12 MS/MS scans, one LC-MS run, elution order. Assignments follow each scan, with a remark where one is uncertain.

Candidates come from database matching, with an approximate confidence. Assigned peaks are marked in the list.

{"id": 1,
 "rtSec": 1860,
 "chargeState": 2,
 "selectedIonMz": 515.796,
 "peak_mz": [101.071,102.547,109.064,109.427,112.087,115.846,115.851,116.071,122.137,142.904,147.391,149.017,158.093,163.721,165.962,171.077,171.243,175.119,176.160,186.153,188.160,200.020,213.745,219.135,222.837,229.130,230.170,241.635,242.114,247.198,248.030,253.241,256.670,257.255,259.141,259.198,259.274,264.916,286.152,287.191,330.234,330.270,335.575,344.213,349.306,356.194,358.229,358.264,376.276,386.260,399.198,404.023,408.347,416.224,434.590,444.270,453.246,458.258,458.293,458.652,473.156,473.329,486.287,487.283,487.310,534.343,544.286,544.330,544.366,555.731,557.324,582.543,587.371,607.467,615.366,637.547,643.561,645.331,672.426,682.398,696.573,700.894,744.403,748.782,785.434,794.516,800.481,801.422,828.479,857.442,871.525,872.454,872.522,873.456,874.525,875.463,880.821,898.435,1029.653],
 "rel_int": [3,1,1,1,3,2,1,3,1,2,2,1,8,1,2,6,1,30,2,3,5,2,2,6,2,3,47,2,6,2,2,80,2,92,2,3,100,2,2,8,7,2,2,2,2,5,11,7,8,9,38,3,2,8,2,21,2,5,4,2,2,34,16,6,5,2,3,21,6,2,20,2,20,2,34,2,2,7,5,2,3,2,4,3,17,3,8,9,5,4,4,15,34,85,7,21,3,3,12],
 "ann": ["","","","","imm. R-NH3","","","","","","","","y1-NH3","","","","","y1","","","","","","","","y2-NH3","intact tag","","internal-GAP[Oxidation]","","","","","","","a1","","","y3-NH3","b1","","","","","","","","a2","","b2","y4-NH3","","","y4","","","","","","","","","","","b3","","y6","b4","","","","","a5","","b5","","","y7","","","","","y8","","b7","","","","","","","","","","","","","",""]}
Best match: [TMT6plex]-GVTGAP[Oxidation]GAR
Posterior probability: 75%
Other possibilities: none of these - 25%

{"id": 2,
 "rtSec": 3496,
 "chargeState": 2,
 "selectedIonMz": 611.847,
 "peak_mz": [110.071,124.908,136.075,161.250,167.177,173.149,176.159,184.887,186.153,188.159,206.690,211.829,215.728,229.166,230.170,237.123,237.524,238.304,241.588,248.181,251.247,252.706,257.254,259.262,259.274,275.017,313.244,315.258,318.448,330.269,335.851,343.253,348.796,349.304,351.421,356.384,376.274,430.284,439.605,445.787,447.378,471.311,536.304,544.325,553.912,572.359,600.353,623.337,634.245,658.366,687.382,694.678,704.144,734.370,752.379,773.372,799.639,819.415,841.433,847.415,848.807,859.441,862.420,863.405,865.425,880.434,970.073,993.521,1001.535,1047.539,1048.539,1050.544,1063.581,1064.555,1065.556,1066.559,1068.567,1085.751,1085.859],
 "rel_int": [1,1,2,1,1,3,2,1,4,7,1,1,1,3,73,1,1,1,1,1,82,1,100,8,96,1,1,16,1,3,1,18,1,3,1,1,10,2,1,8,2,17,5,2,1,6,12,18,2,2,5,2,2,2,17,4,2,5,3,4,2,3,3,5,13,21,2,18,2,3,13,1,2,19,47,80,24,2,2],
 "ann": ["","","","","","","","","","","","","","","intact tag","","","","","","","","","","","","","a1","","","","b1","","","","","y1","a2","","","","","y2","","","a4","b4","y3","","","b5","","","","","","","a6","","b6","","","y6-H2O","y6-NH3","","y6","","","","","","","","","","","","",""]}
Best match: [TMT6plex]-LN[Deamidated]AASC[Carbamidomethyl]K[TMT6plex]
Posterior probability: 30%
Other possibilities: none of these - 70%

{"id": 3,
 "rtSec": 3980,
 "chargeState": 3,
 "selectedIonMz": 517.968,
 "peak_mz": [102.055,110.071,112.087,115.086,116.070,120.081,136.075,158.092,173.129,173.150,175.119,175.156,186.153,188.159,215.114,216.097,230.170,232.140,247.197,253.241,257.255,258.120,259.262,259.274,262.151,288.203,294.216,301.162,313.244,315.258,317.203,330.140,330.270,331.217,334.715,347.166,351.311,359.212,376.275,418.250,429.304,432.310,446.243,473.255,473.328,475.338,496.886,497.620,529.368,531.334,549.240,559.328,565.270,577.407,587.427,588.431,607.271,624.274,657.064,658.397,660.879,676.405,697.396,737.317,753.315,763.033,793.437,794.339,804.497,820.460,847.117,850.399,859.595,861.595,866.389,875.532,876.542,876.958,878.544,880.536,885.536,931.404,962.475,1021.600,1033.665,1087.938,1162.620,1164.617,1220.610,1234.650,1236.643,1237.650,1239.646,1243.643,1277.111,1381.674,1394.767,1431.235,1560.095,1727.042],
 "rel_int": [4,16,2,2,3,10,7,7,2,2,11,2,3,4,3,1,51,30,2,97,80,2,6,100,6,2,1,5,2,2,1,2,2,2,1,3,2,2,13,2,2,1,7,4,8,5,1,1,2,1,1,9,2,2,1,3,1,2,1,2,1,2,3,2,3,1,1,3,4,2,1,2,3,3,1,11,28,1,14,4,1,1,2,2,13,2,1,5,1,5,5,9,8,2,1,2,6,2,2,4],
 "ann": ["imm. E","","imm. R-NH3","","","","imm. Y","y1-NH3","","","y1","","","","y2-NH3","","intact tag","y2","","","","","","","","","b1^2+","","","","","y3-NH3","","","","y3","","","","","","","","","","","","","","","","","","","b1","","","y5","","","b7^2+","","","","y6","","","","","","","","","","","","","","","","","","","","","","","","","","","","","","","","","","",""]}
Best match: [TMT6plex]-K[TMT6plex]VIENYN[Deamidated]GR
Posterior probability: 90%
Calculated mass: 1550.8822 Da | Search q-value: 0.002 | Protein's organism: Mytilus galloprovincialis | Residues whose order the peaks leave open: V2-I3, N5-Y6

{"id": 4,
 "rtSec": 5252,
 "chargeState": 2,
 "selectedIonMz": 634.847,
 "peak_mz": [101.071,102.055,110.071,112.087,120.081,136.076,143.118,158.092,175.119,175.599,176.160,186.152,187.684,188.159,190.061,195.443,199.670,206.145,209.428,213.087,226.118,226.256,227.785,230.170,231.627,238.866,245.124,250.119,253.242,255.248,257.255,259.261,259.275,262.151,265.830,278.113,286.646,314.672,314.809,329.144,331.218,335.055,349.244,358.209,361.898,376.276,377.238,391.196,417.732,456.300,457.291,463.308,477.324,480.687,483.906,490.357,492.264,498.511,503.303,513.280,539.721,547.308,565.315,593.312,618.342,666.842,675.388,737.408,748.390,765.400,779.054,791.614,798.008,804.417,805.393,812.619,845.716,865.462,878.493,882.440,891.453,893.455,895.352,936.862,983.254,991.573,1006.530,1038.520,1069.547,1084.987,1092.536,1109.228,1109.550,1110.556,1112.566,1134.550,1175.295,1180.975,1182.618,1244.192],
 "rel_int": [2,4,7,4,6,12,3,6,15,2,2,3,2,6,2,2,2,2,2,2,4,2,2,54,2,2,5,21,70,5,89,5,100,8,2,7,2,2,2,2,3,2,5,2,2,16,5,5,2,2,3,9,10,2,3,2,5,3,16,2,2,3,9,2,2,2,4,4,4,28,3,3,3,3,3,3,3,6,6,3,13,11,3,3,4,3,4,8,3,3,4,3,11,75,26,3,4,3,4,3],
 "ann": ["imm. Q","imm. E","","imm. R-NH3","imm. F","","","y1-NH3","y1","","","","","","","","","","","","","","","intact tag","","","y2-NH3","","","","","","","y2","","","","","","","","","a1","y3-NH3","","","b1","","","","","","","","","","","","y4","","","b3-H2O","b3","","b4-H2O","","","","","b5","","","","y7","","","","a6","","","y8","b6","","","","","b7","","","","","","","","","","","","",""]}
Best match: [TMT6plex]-FSTAEQLSR via the M+1 peak
Posterior probability: 99%
Calculated mass: 1266.6771 Da | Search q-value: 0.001 | Protein's organism: Mytilus galloprovincialis | Residues whose order the peaks leave open: A4-E5

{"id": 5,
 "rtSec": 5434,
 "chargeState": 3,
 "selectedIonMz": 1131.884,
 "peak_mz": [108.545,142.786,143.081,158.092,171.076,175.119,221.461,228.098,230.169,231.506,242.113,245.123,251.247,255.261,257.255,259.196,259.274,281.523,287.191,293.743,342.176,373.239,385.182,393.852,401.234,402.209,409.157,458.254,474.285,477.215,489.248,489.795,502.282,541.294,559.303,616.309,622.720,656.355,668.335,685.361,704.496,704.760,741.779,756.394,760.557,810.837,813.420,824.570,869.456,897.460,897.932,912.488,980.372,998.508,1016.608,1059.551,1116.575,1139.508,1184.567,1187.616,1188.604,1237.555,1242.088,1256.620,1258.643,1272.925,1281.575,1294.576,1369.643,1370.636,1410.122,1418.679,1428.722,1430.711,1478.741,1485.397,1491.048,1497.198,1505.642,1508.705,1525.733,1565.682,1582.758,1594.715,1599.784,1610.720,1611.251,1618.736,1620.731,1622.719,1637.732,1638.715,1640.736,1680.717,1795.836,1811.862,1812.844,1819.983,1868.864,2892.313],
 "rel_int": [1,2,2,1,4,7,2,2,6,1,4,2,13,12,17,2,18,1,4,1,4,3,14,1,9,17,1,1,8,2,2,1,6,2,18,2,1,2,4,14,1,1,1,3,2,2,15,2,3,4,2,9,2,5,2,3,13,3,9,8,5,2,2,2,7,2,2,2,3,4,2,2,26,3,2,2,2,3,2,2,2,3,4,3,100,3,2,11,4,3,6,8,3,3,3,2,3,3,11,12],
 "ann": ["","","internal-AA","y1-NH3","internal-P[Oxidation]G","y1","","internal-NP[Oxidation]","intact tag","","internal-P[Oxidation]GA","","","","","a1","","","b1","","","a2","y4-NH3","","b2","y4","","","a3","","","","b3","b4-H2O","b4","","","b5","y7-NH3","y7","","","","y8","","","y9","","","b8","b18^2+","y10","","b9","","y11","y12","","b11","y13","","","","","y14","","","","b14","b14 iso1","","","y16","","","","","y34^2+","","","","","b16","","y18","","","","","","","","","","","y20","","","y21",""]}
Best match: [TMT6plex]-GNTGPP[Oxidation]GATGEAGGRGPDGNP[Oxidation]GAAGFVGAP[Oxidation]GIP[Oxidation]GGR
Posterior probability: 70%
Other possibilities: none of these - 30%

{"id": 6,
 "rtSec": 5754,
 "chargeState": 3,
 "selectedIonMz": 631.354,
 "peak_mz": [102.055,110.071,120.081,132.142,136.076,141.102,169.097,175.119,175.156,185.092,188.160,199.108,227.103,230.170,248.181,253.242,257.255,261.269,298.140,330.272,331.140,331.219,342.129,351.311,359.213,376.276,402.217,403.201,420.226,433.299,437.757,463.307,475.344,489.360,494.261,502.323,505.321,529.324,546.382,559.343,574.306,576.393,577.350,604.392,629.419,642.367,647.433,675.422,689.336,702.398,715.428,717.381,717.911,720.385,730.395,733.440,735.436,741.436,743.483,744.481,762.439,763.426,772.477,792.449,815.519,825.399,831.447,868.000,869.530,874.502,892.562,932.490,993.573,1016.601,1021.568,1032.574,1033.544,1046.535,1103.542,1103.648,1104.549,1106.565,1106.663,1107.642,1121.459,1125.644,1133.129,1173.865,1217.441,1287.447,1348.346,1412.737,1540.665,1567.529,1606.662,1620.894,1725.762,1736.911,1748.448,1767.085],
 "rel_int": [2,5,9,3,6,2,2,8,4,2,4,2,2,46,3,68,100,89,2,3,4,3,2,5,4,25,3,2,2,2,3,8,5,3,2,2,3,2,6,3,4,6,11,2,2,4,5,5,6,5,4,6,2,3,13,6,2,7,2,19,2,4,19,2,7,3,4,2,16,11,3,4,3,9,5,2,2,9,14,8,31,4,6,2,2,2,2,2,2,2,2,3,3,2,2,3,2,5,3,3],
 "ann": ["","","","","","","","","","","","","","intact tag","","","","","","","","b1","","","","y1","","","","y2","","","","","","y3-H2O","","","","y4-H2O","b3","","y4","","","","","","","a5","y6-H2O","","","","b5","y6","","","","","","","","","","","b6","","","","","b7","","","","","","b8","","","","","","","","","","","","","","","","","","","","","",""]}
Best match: [TMT6plex]-TQN[Deamidated]GVTTNIGVGSGK[TMT6plex]
Posterior probability: 90%
Calculated mass: 1891.0417 Da | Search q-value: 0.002 | Protein's organism: Mytilus galloprovincialis | Residues whose order the peaks leave open: Q2-N3, G4-V5, G10-V11, G12-S13

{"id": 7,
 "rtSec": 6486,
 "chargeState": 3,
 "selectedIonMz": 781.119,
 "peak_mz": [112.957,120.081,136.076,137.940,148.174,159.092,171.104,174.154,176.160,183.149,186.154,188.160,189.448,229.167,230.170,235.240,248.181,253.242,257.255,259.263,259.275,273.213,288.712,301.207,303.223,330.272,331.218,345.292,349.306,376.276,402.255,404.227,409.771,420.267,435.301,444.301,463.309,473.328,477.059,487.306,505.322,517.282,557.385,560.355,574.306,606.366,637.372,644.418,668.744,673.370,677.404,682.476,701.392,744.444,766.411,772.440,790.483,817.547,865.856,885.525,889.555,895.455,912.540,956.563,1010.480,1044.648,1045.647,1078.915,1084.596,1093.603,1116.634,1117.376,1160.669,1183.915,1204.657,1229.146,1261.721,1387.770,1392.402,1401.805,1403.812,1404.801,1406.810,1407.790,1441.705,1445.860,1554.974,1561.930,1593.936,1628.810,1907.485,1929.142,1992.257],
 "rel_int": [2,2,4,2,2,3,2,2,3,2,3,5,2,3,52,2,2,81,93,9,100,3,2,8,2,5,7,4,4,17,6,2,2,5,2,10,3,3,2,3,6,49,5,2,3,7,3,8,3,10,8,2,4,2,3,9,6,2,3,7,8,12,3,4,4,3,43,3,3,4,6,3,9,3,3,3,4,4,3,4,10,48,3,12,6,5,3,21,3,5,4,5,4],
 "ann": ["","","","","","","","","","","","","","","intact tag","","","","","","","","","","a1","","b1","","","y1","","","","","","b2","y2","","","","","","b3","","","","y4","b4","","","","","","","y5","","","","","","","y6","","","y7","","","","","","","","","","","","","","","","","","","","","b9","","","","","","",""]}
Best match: [TMT6plex]-TLLSVTK[TMT6plex]EDEESSSK[TMT6plex] via the M+1 peak
Posterior probability: 90%
Calculated mass: 2339.3040 Da | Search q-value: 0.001 | Residues whose order the peaks leave open: V5-E8

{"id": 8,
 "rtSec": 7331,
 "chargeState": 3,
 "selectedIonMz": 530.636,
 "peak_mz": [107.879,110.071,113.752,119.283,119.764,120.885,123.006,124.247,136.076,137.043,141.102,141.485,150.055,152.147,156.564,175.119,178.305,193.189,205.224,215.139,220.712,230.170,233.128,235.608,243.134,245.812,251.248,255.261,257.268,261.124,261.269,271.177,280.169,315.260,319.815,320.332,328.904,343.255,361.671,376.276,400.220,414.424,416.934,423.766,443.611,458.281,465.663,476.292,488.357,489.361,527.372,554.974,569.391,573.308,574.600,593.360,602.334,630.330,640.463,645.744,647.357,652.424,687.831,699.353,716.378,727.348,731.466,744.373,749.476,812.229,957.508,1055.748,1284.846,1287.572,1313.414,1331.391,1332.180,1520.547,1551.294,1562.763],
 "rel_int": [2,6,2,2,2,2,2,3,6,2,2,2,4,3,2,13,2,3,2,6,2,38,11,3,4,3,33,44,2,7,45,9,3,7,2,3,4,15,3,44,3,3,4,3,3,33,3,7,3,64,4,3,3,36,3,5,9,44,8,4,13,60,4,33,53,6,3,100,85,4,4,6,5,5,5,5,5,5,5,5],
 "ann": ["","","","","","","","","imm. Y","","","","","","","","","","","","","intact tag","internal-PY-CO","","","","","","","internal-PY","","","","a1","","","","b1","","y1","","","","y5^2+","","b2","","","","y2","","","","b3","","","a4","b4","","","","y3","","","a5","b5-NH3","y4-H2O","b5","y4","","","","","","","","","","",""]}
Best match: [TMT6plex]-IDN[Deamidated]GNPPYLK[TMT6plex]
Posterior probability: 99%
Calculated mass: 1588.8867 Da | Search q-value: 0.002 | Residues whose order the peaks leave open: none

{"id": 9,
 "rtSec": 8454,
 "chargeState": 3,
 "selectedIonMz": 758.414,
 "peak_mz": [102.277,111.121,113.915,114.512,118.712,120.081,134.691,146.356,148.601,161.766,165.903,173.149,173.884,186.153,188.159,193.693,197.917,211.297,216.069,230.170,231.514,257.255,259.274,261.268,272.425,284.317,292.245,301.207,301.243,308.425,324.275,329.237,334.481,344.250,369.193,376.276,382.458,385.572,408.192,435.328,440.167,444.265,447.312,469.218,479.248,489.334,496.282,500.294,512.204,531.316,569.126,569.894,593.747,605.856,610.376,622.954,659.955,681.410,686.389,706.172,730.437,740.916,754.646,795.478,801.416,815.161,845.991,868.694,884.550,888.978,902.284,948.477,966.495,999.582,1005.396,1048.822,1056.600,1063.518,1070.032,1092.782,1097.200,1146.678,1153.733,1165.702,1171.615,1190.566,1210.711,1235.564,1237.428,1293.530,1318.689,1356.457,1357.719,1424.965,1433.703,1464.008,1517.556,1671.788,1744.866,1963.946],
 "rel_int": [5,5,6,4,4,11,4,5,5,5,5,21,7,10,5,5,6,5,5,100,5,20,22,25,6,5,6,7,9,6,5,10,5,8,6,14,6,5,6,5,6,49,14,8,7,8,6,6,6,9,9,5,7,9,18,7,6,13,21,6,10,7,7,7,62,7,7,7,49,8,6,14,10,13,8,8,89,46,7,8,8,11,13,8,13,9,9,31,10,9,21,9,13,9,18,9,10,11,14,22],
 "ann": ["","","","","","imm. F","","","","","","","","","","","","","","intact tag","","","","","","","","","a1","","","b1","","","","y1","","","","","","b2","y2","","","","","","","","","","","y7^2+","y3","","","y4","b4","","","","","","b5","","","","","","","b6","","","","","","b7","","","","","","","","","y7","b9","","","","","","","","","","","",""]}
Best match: [TMT6plex]-VDLEDFN[Deamidated]GDK[TMT6plex]AYAK[TMT6plex]
Posterior probability: 90%
Calculated mass: 2272.2196 Da | Residues whose order the peaks leave open: L3-E4, G8-D9

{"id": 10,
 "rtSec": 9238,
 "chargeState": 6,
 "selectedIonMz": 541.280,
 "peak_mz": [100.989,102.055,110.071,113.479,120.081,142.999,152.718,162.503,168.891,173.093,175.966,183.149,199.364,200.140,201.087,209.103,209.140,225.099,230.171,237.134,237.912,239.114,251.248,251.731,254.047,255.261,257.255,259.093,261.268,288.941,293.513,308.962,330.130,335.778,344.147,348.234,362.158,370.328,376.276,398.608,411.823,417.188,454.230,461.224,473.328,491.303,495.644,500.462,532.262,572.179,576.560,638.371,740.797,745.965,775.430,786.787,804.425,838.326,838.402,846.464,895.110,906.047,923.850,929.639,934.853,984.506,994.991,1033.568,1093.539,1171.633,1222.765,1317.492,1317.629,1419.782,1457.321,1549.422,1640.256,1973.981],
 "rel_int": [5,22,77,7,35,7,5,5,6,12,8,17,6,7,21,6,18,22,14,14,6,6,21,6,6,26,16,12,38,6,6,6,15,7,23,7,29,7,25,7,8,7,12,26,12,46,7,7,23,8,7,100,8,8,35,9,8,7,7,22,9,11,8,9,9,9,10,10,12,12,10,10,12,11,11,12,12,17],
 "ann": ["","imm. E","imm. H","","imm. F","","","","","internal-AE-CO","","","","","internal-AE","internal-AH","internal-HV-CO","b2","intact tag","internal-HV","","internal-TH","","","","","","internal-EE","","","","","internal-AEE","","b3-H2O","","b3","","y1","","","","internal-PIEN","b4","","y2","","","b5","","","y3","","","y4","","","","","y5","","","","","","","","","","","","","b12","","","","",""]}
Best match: SHHVAFSAELTHPIENIAAEEIAHFDK[TMT6plex]
Posterior probability: 90%
Calculated mass: 3241.6359 Da | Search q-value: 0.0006 | Residues whose order the peaks leave open: S1-H2, F6-H12, P13-I22

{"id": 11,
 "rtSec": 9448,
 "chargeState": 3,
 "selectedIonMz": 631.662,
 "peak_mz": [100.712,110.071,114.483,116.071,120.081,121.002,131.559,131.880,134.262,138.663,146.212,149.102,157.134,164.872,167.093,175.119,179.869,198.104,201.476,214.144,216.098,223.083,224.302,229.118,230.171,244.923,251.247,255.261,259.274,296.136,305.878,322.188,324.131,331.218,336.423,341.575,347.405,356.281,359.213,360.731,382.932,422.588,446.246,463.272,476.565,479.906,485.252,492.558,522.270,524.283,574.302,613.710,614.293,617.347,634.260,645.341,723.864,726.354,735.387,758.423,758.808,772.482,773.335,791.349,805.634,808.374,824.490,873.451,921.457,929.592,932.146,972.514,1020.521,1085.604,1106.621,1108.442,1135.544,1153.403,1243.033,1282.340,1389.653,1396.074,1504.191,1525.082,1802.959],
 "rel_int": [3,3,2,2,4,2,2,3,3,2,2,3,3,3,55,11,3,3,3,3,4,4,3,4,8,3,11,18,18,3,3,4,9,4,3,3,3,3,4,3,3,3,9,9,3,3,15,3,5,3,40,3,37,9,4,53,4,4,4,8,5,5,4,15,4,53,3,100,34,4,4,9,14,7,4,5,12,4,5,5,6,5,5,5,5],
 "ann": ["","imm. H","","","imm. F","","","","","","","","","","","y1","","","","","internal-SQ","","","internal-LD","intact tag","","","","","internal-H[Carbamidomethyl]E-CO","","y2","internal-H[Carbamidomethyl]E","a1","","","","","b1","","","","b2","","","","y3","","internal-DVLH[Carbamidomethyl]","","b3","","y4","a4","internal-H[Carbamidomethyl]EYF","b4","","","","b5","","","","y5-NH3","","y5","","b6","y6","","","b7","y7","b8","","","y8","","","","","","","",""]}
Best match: [TMT6plex]-ESQALDVLH[Carbamidomethyl]EYFR
Posterior probability: 75%
Other possibilities: none of these - 25%

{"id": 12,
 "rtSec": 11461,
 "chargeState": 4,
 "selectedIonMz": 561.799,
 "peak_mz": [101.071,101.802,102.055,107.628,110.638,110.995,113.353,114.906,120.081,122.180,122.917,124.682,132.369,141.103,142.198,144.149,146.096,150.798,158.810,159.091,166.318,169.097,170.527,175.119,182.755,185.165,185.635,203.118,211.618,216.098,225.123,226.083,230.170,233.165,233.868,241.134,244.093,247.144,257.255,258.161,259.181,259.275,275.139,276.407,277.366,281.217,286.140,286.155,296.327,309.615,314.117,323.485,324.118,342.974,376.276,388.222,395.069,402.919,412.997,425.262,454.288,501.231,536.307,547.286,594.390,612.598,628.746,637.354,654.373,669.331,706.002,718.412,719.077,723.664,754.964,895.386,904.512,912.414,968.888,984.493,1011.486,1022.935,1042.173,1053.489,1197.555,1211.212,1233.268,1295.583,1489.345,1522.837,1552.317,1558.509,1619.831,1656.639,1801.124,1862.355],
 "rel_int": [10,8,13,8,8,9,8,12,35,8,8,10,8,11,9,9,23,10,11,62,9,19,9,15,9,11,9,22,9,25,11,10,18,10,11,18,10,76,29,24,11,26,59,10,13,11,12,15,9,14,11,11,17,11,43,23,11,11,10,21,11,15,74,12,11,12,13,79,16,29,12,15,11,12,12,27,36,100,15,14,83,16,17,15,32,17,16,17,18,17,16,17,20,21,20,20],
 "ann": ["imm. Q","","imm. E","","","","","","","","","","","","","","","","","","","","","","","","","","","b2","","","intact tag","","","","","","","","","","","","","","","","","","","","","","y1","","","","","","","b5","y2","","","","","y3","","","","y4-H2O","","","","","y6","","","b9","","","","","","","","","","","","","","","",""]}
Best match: TNLGDIEQLLQDPAVTC[Carbamidomethyl]K[TMT6plex]
Posterior probability: 90%
Calculated mass: 2243.1670 Da | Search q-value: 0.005 | Protein's organism: Mytilus galloprovincialis | Residues whose order the peaks leave open: T1-N2, L3-D5, I6-L9, L10-D12, P13-V15

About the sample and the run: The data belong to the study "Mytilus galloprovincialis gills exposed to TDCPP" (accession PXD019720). The sample material stems from Mytilus galloprovincialis. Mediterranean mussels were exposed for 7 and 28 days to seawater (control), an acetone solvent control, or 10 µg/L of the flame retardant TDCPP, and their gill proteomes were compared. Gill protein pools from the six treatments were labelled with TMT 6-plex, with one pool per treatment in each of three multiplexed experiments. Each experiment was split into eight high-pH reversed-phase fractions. Digestion protease: trypsin. These spectra were measured on LTQ Orbitrap Elite.